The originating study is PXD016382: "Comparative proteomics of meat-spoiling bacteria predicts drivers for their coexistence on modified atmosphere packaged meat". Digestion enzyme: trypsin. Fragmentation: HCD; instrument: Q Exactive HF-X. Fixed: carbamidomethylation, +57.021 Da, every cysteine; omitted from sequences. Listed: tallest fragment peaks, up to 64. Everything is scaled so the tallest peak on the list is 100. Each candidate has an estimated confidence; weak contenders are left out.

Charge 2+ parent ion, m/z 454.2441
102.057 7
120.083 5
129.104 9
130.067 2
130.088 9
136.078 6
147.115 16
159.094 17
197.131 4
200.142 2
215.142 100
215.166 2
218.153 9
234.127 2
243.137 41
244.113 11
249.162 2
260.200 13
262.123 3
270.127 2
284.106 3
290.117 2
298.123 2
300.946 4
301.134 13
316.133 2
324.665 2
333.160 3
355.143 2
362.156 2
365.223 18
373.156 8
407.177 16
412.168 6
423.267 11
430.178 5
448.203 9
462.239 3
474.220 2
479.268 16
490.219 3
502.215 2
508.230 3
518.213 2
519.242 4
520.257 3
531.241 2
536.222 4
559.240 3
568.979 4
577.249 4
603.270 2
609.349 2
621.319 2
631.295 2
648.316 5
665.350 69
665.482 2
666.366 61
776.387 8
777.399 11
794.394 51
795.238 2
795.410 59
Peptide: IEWNFAK
Estimated confidence: firm, 99%
Alternative assignments: none close
Error: +15.1 ppm; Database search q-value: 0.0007
Marked peaks:
102.057 7 imm(E)
120.083 5 imm(F)
129.104 9 y1-H2O
130.067 2 ?
130.088 9 y1-NH3
136.078 6 ?
147.115 16 y1
159.094 17 imm(W)
197.131 4 ?
200.142 2 y2-H2O
215.142 100 a2
215.166 2 ?
218.153 9 y2
234.127 2 int(NF-CO)
243.137 41 b2
244.113 11 ?
249.162 2 ?
260.200 13 ?
262.123 3 int(NF)
270.127 2 ?
284.106 3 ?
290.117 2 ?
298.123 2 int(EW-H2O)
300.946 4 ?
301.134 13 int(WN)
316.133 2 int(EW)
324.665 2 y5-NH3++
333.160 3 int(NFA)
355.143 2 ?
362.156 2 ?
365.223 18 y3
373.156 8 ?
407.177 16 ?
412.168 6 int(EWN-H2O)
423.267 11 ?
430.178 5 int(EWN)
448.203 9 int(WNF)
462.239 3 y4-NH3
474.220 2 ?
479.268 16 y4
490.219 3 ?
502.215 2 ?
508.230 3 ?
518.213 2 ?
519.242 4 int(WNFA)
520.257 3 ?
531.241 2 ?
536.222 4 ?
559.240 3 ?
568.979 4 ?
577.249 4 int(EWNF)
603.270 2 ?
609.349 2 ?
621.319 2 ?
631.295 2 ?
648.316 5 ?
665.350 69 y5
665.482 2 ?
666.366 61 ?
776.387 8 y6-H2O
777.399 11 ?
794.394 51 y6
795.238 2 ?
795.410 59 ?